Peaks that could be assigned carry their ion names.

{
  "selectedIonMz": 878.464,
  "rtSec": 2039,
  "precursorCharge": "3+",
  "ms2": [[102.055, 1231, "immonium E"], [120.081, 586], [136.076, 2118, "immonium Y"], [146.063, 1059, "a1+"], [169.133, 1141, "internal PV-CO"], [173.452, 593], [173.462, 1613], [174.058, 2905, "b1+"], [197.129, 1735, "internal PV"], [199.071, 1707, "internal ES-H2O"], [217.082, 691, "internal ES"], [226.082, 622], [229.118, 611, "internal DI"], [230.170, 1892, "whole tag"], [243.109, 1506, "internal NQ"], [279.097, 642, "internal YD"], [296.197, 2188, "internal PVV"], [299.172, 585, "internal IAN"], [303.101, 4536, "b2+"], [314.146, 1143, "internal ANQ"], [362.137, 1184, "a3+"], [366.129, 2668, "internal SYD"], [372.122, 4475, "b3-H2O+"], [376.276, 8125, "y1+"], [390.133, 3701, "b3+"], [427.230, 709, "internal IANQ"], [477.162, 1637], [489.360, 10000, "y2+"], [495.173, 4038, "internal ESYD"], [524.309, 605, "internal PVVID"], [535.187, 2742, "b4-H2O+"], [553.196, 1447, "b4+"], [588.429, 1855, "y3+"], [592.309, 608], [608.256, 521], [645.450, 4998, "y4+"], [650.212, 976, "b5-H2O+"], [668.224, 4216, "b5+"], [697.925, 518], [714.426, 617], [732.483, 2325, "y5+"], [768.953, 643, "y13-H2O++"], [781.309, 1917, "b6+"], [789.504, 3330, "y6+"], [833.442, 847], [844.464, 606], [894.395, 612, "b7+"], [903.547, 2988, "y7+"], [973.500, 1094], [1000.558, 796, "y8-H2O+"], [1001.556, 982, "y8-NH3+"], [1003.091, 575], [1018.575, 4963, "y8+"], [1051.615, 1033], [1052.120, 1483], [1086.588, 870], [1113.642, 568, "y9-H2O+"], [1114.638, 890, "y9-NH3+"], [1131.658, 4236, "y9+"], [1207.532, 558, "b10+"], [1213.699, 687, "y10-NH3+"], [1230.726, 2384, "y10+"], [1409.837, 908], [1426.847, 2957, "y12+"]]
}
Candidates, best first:
1. [+42.0106]-MESYDIIANQPVVIDNGSGVIK[+229.1629]	very high
PTMs: acetylation on the N-terminus and a TMT 6/10/11-plex tag on K22
Formula: C113[13C]4H190N27[15N]O38S
Calculated mass: 2632.3621 Da
Cleavages seen: 18 of 21
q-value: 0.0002
From protein: Beta-centractin (ACTR1B, P42025)
Residues: 1-22
Protein's organism: Homo sapiens

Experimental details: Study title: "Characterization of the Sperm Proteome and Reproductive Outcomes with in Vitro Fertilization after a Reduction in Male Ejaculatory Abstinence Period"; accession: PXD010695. Organism: Homo sapiens. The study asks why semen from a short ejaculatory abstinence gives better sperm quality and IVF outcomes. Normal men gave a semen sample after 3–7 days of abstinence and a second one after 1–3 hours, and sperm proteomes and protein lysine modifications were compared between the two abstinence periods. The sample: material: sperm from semen; clinical group: normal. Peptides were generated by digestion with trypsin. The fragmentation method was HCD, and the measurements were made on Orbitrap Fusion.